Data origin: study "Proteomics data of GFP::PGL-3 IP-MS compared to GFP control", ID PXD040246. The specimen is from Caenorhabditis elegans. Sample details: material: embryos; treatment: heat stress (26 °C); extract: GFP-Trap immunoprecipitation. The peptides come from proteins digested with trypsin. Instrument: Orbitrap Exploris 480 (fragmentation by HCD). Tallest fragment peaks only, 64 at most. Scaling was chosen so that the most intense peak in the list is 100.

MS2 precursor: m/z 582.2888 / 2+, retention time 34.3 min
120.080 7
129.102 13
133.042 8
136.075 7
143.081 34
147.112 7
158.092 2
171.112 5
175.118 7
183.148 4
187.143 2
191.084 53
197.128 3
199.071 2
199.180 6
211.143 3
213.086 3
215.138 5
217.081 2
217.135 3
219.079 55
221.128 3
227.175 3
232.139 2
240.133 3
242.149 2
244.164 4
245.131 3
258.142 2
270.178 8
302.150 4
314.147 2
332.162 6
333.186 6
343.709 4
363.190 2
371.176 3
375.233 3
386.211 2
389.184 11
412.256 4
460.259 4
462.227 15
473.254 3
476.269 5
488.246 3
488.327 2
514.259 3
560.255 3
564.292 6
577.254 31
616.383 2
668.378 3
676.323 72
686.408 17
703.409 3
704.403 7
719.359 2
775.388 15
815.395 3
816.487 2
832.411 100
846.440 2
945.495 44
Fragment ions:
- y8, 832.411
- y6, 676.323
- b2, 219.079
- a2, 191.084
- y9, 945.495
- y5, 577.254
- y7, 775.388
- y4, 462.227
- b4, 389.184
- int LGV, 270.178
- y1, 175.118
- y3, 333.186
- b3, 332.162
- int LG, 171.112
- a5, 460.259
- int MLG, 302.150
- b5, 488.246
- int ML, 245.131
- b4-H2O, 371.176
- int ML-CO, 217.135
- y9^2+, 473.254
- y1-NH3, 158.092
- y2, 232.139
Putative IDs:
1. SMLGVVDETGR	99%
Chemical formula: C47H82N14O18S
Calculated mass: 1162.5652 Da
Error: -1.9 ppm
Explained intensity: 69%
Cleavages seen: 9 of 10